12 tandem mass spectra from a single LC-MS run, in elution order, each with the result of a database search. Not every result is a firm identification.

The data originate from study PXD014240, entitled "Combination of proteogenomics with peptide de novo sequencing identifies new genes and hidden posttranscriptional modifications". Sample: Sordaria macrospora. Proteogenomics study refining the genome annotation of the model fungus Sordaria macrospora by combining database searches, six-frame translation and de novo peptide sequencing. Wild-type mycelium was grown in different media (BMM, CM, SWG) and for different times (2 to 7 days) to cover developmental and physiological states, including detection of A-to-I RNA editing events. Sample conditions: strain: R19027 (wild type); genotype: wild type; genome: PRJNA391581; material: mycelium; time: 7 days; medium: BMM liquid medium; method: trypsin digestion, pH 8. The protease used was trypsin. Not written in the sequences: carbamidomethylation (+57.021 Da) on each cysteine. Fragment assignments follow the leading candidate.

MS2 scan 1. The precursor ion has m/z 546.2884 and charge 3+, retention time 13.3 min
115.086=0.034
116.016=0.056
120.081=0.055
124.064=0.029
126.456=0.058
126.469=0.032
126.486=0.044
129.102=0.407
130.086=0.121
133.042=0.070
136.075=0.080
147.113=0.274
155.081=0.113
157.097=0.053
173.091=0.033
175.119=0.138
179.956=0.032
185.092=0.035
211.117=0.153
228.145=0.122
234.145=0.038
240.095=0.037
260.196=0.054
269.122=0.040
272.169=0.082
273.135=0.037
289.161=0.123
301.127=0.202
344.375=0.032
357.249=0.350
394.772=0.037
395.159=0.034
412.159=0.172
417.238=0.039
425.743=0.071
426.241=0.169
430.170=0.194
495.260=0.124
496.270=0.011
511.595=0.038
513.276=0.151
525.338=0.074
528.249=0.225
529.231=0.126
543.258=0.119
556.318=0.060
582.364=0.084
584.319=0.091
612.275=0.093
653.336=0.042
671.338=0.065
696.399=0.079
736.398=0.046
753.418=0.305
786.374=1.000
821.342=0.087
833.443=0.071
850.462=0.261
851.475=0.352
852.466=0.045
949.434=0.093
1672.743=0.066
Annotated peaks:
129.102	y1-H2O
130.086	y1-NH3
147.113	y1
155.081	int(PG)
157.097	int(PS-CO)
173.091	int(TA)
185.092	int(PS)
211.117	b2-NH3
228.145	b2
260.196	y2
269.122	int(PGN)
357.249	y3
425.743	y9²⁺
426.241	y9²⁺ isotope
495.260	b5-H2O
513.276	b5
525.338	y5
556.318	a6
582.364	y6
584.319	b6
653.336	b7-H2O
671.338	b7
696.399	y7
736.398	y8-NH3
753.418	y8
786.374	b8
833.443	y9-NH3
Possible sequences: {"ARPSTASDPGNGPAPLK at M+1": "confident, 99%"}
Mods: none | Bond coverage: 12 of 16 | Precursor neutral mass: 1635.843 Da (M+1 peak)

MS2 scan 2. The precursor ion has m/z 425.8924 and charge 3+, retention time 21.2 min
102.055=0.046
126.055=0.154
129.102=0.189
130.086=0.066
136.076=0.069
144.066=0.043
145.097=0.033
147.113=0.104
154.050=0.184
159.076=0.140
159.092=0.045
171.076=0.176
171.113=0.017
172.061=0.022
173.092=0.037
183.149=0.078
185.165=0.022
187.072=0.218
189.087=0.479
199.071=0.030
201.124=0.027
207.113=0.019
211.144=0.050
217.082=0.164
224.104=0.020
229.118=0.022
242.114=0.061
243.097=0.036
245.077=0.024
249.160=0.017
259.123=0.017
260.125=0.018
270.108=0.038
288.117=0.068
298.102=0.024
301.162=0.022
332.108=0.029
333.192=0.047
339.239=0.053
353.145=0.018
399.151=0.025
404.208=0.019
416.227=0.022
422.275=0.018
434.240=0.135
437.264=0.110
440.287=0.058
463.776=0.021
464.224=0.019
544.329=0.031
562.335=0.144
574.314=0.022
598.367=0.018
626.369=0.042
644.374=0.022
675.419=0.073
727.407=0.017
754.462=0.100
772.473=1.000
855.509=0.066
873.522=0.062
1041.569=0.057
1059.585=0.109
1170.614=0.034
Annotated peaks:
102.055	E immonium
129.102	y1-H2O
130.086	y1-NH3
145.097	int(AT-CO)
147.113	y1
159.076	int(DA-CO)
159.092	W immonium
173.092	int(AT)
183.149	int(PI-CO)
187.072	int(DA)
189.087	a2
199.071	b2-H2O
211.144	int(PI)
217.082	b2
245.077	int(ED)
270.108	int(DAT-H2O)
288.117	int(DAT)
332.108	b3
333.192	y2
339.239	int(PIK)
416.227	y3-H2O
434.240	y3
437.264	y7²⁺
440.287	int(TPIK)
463.776	y8-H2O²⁺
544.329	y4-H2O
562.335	y4
626.369	int(PIKTW)
675.419	y5
754.462	y6-H2O
772.473	y6
855.509	y7-H2O
873.522	y7
1041.569	y9-H2O
1059.585	y9
1170.614	y10-H2O
Possible sequences: {"SEDATPIKTWK": "confident, 99%"}
Mods: none | Bond coverage: 9 of 10 | Precursor neutral mass: 1274.655 Da

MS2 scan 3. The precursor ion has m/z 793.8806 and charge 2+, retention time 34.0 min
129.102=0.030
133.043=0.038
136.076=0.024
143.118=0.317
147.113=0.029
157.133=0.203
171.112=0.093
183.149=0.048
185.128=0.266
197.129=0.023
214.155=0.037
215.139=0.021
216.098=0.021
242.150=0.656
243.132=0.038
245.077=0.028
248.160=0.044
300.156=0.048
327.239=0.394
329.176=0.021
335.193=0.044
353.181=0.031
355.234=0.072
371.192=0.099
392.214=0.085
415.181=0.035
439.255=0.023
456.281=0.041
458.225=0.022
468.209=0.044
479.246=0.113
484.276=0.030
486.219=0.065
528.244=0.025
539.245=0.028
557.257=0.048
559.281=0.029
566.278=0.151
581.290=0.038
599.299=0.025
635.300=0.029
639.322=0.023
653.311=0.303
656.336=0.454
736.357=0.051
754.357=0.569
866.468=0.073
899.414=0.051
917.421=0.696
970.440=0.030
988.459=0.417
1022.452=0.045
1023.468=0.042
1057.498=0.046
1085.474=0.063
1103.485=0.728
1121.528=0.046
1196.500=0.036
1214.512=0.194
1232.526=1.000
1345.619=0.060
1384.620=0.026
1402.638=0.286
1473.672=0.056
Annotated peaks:
129.102	y1-H2O
136.076	Y immonium
143.118	int(GI-CO)
147.113	y1
157.133	a2
171.112	int(GI)
185.128	b2
214.155	a3
215.139	int(IE-CO)
242.150	b3
243.132	int(IE)
245.077	int(ED)
248.160	y2
300.156	int(GIE)
327.239	a4
335.193	y3
355.234	b4
371.192	int(AGIE)
392.214	y4
415.181	int(GIED)
456.281	a5
479.246	y5
484.276	b5
486.219	y10-NH3²⁺
566.278	y6
581.290	b6-H2O
599.299	b6
635.300	y7-H2O
653.311	y7
754.357	y8
899.414	y9-H2O
917.421	y9
970.440	y10-H2O
988.459	y10
1085.474	y11-H2O
1103.485	y11
1214.512	y12-H2O
1232.526	y12
1345.619	y13
1384.620	y14-H2O
1402.638	y14
1473.672	y15
Possible sequences: {"LAGIEDAYTSSSGSTK": "confident, 99%"}
Mods: none | Bond coverage: 15 of 15 | Precursor neutral mass: 1585.747 Da

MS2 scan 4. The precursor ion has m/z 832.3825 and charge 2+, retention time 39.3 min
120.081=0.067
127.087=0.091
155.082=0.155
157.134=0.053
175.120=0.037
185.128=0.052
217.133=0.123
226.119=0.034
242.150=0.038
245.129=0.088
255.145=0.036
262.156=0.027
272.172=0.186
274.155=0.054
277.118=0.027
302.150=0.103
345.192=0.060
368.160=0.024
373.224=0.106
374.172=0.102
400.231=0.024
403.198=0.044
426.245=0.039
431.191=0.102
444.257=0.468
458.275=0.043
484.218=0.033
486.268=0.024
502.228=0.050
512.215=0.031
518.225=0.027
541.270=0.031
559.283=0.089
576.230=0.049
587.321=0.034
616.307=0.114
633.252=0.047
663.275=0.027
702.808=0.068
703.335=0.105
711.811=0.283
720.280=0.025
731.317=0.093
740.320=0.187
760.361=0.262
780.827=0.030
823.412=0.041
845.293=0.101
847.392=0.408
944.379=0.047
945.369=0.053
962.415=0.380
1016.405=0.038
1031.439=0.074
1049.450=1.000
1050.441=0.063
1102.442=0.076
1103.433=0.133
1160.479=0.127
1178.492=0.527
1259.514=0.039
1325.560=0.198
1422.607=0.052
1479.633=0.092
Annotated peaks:
120.081	F immonium
127.087	int(GP-CO)
155.082	int(GP)
157.134	a2
175.120	y1
185.128	b2
217.133	int(PF-CO)
226.119	int(AGP)
242.150	b3
245.129	int(PF)
255.145	y2-NH3
272.172	y2
277.118	int(FE)
302.150	int(GPF)
373.224	y3
374.172	int(PFE)
426.245	y4-H2O
431.191	int(GPFE)
444.257	y4
458.275	a5
486.268	b5
541.270	y5-H2O
559.283	y5
576.230	int(PFESD)
616.307	y6
663.275	y13²⁺
702.808	y14-H2O²⁺
703.335	y7
711.811	y14²⁺
731.317	y15-H2O²⁺
740.320	y15²⁺
760.361	y8
847.392	y9
962.415	y10
1031.439	y11-H2O
1049.450	y11
1160.479	y12-H2O
1178.492	y12
1325.560	y13
1422.607	y14
1479.633	y15
Possible sequences: {"LAGPFESDSGSGN(deam)ATPR": "confident, 99%"}
Mods: deamidation on N13 | Bond coverage: 15 of 16 | Precursor neutral mass: 1662.750 Da

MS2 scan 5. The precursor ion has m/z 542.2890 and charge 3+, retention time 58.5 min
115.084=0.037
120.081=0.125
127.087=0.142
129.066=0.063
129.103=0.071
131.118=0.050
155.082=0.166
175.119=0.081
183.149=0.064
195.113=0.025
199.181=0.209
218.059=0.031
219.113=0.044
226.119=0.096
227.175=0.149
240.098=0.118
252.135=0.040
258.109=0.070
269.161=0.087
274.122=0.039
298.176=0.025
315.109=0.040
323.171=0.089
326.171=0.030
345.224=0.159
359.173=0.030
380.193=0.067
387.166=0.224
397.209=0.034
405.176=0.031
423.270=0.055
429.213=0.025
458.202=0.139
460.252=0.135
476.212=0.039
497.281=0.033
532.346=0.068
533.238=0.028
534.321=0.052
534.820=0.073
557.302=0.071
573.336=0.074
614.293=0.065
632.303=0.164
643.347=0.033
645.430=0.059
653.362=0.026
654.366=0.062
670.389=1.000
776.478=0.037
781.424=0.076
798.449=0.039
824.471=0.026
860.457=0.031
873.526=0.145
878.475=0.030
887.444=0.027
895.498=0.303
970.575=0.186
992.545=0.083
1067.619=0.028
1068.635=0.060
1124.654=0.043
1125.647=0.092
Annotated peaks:
120.081	F immonium
127.087	int(GP-CO)
155.082	int(GP)
175.119	y1
195.113	int(PP)
219.113	int(FA)
226.119	int(PQ)
240.098	b2-H2O
252.135	int(GPP)
258.109	b2
323.171	int(PPQ)
326.171	int(PID)
345.224	y3
380.193	int(GPPQ)
387.166	b3-H2O
397.209	int(PIDA)
405.176	b3
458.202	b4-H2O
460.252	y4
476.212	b4
573.336	y5
614.293	b6-H2O
632.303	b6
653.362	y6-NH3
654.366	y6-NH3 isotope
670.389	y6
781.424	y7-NH3
798.449	y7
878.475	y8-NH3
895.498	y8
992.545	y9
Possible sequences: {"EQFAVGPPQPIDAVR at M+1": "confident, 99%"}
Mods: none | Bond coverage: 11 of 14 | Precursor neutral mass: 1623.845 Da (M+1 peak)

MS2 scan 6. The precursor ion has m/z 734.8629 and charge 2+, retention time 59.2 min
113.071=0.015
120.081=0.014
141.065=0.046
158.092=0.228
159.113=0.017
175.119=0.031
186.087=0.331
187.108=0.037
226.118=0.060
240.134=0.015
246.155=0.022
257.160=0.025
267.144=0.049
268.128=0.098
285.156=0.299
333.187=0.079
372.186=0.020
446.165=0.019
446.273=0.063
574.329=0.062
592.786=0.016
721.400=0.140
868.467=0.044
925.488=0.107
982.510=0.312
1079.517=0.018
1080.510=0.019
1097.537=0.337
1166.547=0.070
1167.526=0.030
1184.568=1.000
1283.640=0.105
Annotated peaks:
120.081	F immonium
158.092	a2
159.113	int(VS-CO)
175.119	y1
186.087	b2
187.108	int(VS)
246.155	y2
257.160	a3
267.144	b3-H2O
268.128	b3-NH3
285.156	b3
333.187	y3
372.186	b4
446.273	y4
574.329	y5
592.786	y11²⁺
721.400	y6
868.467	y7
925.488	y8
982.510	y9
1079.517	y10-H2O
1080.510	y10-NH3
1097.537	y10
1166.547	y11-H2O
1184.568	y11
1283.640	y12
Possible sequences: {"NAVSN(deam)GGFFQLSAR": "confident, 99%"}
Mods: deamidation on N5 | Bond coverage: 12 of 13 | Precursor neutral mass: 1467.711 Da

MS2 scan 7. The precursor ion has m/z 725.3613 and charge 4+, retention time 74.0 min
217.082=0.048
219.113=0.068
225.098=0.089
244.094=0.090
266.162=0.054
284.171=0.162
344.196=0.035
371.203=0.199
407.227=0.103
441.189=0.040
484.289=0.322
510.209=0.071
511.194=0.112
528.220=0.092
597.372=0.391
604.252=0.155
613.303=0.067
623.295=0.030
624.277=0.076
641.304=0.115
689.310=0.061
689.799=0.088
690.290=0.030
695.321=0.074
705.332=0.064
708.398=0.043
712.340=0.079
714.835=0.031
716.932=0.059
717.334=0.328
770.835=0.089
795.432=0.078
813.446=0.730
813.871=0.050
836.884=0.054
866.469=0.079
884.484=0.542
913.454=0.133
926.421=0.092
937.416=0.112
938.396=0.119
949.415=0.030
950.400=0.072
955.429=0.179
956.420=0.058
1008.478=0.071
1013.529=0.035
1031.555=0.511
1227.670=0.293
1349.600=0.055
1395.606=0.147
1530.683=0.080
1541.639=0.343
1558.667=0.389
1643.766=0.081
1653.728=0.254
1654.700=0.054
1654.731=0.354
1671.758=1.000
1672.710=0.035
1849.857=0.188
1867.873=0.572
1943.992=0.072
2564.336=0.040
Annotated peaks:
217.082	int(SE)
219.113	int(FA)
225.098	int(SH)
244.094	b2
266.162	y2-H2O
284.171	y2
344.196	int(PVF)
371.203	y3
407.227	y7²⁺
441.189	b8-NH3²⁺
484.289	y4
510.209	b4-H2O
511.194	b4-NH3
528.220	b4
597.372	y5
623.295	b17³⁺
624.277	b5-NH3
641.304	b5
689.799	b13-NH3²⁺
695.321	b6-NH3
708.398	y6-H2O
712.340	b6
770.835	b14-H2O²⁺
795.432	y7-H2O
813.446	y7
866.469	y8-H2O
884.484	y8
949.415	b9-H2O
950.400	b9-NH3
1031.555	y9
1227.670	y11
1395.606	b13
1530.683	a14
1541.639	b14-NH3
1558.667	b14
1643.766	a15
1653.728	b15-H2O
1654.731	b15-NH3
1671.758	b15
1849.857	b17-H2O
1867.873	b17
Possible sequences: {"QDFHIAGES(-h2o)YAGHYIPVFASEILSHK": "possible, 55%", "QDFHIAGE(-h2o)SYAGHYIPVFASEILSHK": "unlikely, 35%"}
Precursor neutral mass: 2897.416 Da

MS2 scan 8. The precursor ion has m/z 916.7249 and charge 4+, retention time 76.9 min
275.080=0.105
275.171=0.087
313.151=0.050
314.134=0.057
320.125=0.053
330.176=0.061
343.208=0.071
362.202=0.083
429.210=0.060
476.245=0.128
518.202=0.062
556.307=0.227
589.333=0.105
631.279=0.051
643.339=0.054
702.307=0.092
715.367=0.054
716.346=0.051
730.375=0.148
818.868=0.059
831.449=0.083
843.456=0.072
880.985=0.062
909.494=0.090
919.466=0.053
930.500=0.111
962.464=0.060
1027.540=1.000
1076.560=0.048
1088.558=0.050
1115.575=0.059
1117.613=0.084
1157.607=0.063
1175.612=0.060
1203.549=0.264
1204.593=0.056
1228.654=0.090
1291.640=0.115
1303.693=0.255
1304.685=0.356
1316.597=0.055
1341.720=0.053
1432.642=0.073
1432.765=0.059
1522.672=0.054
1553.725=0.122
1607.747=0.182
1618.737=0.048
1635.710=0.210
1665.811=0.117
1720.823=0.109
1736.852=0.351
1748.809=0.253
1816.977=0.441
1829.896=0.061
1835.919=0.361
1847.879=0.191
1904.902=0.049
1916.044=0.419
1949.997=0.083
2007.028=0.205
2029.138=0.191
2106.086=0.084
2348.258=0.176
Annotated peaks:
313.151	int(GPGT)
556.307	y6
643.339	y7
730.375	y8
843.456	y9
1027.540	y11
1665.811	b13
1736.852	b14
1835.919	b15
Possible sequences: {"TIKPYHIYEEYDLAVIGVTTETVPSISSPGPGTK at M+1": "probable, 90%"}
Mods: none | Bond coverage: 8 of 33 | Precursor neutral mass: 3662.870 Da (M+1 peak)

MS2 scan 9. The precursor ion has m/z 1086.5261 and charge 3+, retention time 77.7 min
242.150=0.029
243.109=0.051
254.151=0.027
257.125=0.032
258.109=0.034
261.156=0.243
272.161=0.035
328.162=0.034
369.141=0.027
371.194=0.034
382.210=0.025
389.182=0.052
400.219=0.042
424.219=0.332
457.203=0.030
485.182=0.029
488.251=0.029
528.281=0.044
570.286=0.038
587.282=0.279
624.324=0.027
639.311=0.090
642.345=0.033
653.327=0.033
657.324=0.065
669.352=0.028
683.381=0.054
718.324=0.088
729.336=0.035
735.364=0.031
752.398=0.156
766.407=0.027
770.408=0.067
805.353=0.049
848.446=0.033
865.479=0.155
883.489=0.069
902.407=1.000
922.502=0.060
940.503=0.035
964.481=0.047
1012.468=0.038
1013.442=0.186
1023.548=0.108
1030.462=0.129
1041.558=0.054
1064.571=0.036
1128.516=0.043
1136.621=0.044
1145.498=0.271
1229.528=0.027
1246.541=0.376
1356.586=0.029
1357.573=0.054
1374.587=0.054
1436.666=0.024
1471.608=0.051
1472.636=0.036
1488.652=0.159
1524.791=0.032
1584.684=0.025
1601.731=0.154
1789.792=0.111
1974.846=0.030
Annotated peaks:
242.150	int(LQ)
243.109	int(NQ)
254.151	b3-H2O
257.125	int(QQ)
258.109	int(QE)
261.156	y3
272.161	b3
328.162	int(AQQ)
371.194	int(QEL)
382.210	b4-H2O
400.219	b4
424.219	y4
457.203	int(AQQE)
528.281	b5
587.282	y5
639.311	b6-H2O
657.324	b6
718.324	y6
752.398	b7-H2O
770.408	b7
805.353	y7
865.479	b8-H2O
883.489	b8
902.407	y8
922.502	b9-H2O
940.503	b9
1012.468	y9-H2O
1013.442	y9-NH3
1023.548	b10-H2O
1030.462	y9
1041.558	b10
1136.621	b11-H2O
1145.498	y10
1229.528	y11-NH3
1246.541	y11
1356.586	y12-H2O
1357.573	y12-NH3
1374.587	y12
1471.608	y13-NH3
1488.652	y13
1524.791	b15
1584.684	y14-NH3
1601.731	y14
1789.792	y16
1974.846	y18
Possible sequences: {"TVAQQELLGTLQGQGMLNQTDQPSMYYGGK at M+1": "confident, 98%"}
Mods: none | Bond coverage: 23 of 29 | Precursor neutral mass: 3256.556 Da (M+1 peak)

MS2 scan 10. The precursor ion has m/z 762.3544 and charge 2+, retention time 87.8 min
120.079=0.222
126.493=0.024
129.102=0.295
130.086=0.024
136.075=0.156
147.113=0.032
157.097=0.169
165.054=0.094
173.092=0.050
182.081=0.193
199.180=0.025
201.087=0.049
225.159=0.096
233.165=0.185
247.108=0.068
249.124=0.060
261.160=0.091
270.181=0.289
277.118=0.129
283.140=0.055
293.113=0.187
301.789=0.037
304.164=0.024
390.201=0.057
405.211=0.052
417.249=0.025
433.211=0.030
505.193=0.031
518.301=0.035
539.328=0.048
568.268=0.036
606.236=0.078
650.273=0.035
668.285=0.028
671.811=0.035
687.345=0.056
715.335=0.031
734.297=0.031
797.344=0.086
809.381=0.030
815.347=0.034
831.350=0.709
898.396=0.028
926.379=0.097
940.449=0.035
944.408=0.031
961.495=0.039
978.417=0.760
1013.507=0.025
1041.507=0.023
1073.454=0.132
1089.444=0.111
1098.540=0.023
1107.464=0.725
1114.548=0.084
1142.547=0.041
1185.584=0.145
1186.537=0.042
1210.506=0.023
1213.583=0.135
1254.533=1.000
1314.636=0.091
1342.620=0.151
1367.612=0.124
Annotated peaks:
120.079	F immonium
129.102	a2
136.075	Y immonium
157.097	b2
173.092	int(TA)
182.081	y1
201.087	int(AE)
233.165	int(IF-CO)
261.160	int(IF)
270.181	b3
293.113	y2-H2O
417.249	b4
568.268	b5
687.345	a6
715.335	b6
809.381	y7
940.449	b8
1013.507	a9
1041.507	b9
1089.444	y9-H2O
1107.464	y9
1114.548	a10
1142.547	b10
1185.584	a11
1213.583	b11
1254.533	y10
1314.636	a12
1342.620	b12
1367.612	y11
Possible sequences: {"GVIFEFPQTTAEY with a sodium ion in place of a proton (+21.982 Da) (unlocalised)": "probable, 90%"}
Precursor neutral mass: 1522.694 Da

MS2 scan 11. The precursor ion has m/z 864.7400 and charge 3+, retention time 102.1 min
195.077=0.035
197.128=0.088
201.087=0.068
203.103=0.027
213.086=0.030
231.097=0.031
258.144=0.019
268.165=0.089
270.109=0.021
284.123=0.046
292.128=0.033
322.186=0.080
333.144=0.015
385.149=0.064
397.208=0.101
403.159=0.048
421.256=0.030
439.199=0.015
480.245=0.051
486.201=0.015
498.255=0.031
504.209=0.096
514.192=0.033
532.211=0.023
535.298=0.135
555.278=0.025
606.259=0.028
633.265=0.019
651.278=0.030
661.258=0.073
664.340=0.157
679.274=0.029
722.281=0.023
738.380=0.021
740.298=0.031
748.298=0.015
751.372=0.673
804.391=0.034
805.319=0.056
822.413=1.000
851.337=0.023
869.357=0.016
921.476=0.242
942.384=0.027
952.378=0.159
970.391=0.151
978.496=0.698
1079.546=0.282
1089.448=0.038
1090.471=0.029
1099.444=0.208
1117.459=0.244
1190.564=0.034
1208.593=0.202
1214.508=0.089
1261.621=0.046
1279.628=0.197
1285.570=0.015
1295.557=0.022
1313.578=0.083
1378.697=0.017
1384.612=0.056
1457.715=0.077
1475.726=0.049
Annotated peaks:
197.128	int(PV)
201.087	int(AE)
203.103	a2
213.086	b2-H2O
231.097	b2
258.144	int(TGV)
268.165	int(PVA)
292.128	int(FSG)
322.186	y2
397.208	int(PVAE)
421.256	y3
439.199	int(GFFS)
498.255	int(PVAET)
504.209	a5
514.192	b5-H2O
532.211	b5
535.298	y4
555.278	int(PVAETG)
651.278	a6
661.258	b6-H2O
664.340	y5
679.274	b6
738.380	y14²⁺
748.298	b7-H2O
751.372	y6
804.391	y7-H2O
805.319	b8-H2O
822.413	y7
921.476	y8
952.378	b9-H2O
970.391	b9
978.496	y9
1079.546	y10
1099.444	b10-H2O
1117.459	b10
1190.564	y11-H2O
1208.593	y11
1214.508	b11
1261.621	y12-H2O
1279.628	y12
1295.557	b12-H2O
1313.578	b12
1378.697	y13
1384.612	b13
Possible sequences: {"TEN(-nh3)GFFSGFFPVAETGVASENVFR": "likely, 70%"}
Precursor neutral mass: 2591.198 Da

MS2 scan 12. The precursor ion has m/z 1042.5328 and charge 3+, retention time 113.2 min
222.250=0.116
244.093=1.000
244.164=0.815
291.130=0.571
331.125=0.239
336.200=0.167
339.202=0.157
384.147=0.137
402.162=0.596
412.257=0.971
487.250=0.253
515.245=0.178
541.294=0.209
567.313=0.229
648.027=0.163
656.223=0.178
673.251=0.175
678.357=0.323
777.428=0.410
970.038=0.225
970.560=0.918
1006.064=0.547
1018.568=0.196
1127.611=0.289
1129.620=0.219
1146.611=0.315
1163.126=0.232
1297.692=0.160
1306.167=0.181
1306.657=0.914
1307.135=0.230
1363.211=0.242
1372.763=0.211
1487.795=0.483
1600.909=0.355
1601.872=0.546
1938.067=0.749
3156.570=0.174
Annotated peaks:
244.164	y2
331.125	int(SDQ)
339.202	int(PAGI)
384.147	b4-H2O
402.162	b4
412.257	y4
487.250	a5
515.245	b5
541.294	y5
567.313	int(PAGILD)
678.357	y6
777.428	y7
970.038	y18²⁺
1018.568	y9
1129.620	y10-NH3
1146.611	y10
1306.167	y25²⁺
1487.795	y13
1600.909	y14
Possible sequences: {"ASDQLGDDAENAPAGILDLLQQIVHEPAPK": "probable, 90%"}
Mods: none | Bond coverage: 12 of 29 | Precursor neutral mass: 3124.577 Da